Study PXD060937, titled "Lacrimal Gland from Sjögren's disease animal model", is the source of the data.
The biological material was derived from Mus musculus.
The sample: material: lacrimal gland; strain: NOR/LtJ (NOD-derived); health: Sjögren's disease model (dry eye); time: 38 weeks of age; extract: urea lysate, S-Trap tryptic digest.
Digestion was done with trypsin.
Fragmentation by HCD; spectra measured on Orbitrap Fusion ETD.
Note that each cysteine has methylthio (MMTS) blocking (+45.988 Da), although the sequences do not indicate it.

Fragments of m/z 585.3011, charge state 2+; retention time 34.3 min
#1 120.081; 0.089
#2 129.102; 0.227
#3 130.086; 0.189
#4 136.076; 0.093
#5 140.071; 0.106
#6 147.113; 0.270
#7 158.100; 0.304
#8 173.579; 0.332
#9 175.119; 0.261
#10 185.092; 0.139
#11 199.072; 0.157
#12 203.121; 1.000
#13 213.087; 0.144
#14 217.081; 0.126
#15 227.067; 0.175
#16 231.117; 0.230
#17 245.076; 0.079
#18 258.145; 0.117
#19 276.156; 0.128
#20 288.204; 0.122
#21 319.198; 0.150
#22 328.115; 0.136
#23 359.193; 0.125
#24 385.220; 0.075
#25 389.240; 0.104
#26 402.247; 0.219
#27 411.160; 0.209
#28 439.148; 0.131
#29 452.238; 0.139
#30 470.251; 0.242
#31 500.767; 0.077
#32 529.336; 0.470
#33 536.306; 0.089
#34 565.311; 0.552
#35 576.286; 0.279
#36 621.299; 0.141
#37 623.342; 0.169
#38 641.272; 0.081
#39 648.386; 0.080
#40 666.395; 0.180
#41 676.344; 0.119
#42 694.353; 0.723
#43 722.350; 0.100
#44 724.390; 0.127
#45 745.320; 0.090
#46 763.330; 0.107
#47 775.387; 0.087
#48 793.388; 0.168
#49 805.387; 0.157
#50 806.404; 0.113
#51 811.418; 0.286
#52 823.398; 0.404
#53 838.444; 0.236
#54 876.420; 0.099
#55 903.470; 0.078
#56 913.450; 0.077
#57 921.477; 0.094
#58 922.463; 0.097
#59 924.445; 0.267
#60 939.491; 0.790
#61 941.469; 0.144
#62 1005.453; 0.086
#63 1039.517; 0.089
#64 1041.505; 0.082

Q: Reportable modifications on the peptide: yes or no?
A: Modifications to report: none.

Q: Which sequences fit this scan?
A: MVTGDHPITAK (confidence 99%)

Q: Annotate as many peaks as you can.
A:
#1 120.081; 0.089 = ?
#2 129.102; 0.227 = y1-H2O
#3 130.086; 0.189 = y1-NH3
#4 136.076; 0.093 = ?
#5 140.071; 0.106 = ?
#6 147.113; 0.270 = y1
#7 158.100; 0.304 = ?
#8 173.579; 0.332 = ?
#9 175.119; 0.261 = ?
#10 185.092; 0.139 = ?
#11 199.072; 0.157 = ?
#12 203.121; 1.000 = a2
#13 213.087; 0.144 = ?
#14 217.081; 0.126 = ?
#15 227.067; 0.175 = ?
#16 231.117; 0.230 = b2
#17 245.076; 0.079 = ?
#18 258.145; 0.117 = VTG internal
#19 276.156; 0.128 = ?
#20 288.204; 0.122 = ?
#21 319.198; 0.150 = y3
#22 328.115; 0.136 = ?
#23 359.193; 0.125 = ?
#24 385.220; 0.075 = ?
#25 389.240; 0.104 = ?
#26 402.247; 0.219 = ?
#27 411.160; 0.209 = TGDH internal
#28 439.148; 0.131 = ?
#29 452.238; 0.139 = ?
#30 470.251; 0.242 = y9²⁺
#31 500.767; 0.077 = ?
#32 529.336; 0.470 = y5
#33 536.306; 0.089 = ?
#34 565.311; 0.552 = ?
#35 576.286; 0.279 = ?
#36 621.299; 0.141 = ?
#37 623.342; 0.169 = ?
#38 641.272; 0.081 = b6
#39 648.386; 0.080 = y6-H2O
#40 666.395; 0.180 = y6
#41 676.344; 0.119 = ?
#42 694.353; 0.723 = ?
#43 722.350; 0.100 = ?
#44 724.390; 0.127 = ?
#45 745.320; 0.090 = ?
#46 763.330; 0.107 = ?
#47 775.387; 0.087 = ?
#48 793.388; 0.168 = ?
#49 805.387; 0.157 = ?
#50 806.404; 0.113 = ?
#51 811.418; 0.286 = ?
#52 823.398; 0.404 = ?
#53 838.444; 0.236 = y8
#54 876.420; 0.099 = ?
#55 903.470; 0.078 = ?
#56 913.450; 0.077 = ?
#57 921.477; 0.094 = y9-H2O
#58 922.463; 0.097 = y9-NH3
#59 924.445; 0.267 = ?
#60 939.491; 0.790 = y9
#61 941.469; 0.144 = ?
#62 1005.453; 0.086 = ?
#63 1039.517; 0.089 = ?
#64 1041.505; 0.082 = ?

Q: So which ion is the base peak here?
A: The peak at m/z 203.121 is a2: the first 2 residues (MV), charge 1+, minus CO.

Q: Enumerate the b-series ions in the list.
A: b2 and b6.

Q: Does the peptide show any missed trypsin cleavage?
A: Missed sites: 0.

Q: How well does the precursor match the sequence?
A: The m/z calculates to 585.3028, so the error is -2.9 ppm.